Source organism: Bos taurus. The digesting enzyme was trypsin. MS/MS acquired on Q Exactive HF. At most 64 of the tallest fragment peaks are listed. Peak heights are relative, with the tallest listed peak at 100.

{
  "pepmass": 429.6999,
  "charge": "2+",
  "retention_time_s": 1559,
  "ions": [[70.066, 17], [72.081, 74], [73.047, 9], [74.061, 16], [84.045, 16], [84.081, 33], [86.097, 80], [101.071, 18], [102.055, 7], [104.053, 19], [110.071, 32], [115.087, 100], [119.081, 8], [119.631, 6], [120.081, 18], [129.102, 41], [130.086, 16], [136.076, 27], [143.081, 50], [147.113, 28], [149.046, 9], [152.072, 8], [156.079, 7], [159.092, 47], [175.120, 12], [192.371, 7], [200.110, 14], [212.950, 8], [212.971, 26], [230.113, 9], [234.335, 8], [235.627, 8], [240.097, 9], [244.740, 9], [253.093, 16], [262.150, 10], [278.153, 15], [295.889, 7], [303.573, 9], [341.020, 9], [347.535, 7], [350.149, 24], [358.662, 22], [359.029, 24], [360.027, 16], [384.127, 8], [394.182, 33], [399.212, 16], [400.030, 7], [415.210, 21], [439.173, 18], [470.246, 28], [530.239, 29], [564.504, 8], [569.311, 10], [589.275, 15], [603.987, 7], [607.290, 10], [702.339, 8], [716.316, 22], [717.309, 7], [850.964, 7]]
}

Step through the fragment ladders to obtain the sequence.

The neutral mass calculated from the precursor m/z 429.6999 and charge 2+ is 857.385 Da.

y series, reading in from the C-terminus, initial value water plus a proton (19.018):
y1 147.113: +128.095 = K
y2 278.153: +131.040 = M
y3 415.210: +137.057 = H
y4 530.239: +115.029 = D
y5 716.316: +186.077 = W
Subtracting the last y ion from MH+: 142.08 = possibly A + A

Putting the steps together: [142.08 Da]WDHMK. This is not a full sequence.

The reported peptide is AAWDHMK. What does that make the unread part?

142.08 = AA (calculated 142.074)
Its calculated mass is 857.385 Da, and the precursor gives 857.385.

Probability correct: 0.99
Annotation:
mz,ion
84.081,imm K-NH3
104.053,imm M
110.071,imm H
115.087,a2+
129.102,y1-H2O+
130.086,y1-NH3+
143.081,b2+
147.113,y1+
159.092,imm W
278.153,y2+
350.149,y5-NH3++
358.662,y5++
394.182,y6++
415.210,y3+
439.173,internal-WDH
530.239,y4+
716.316,y5+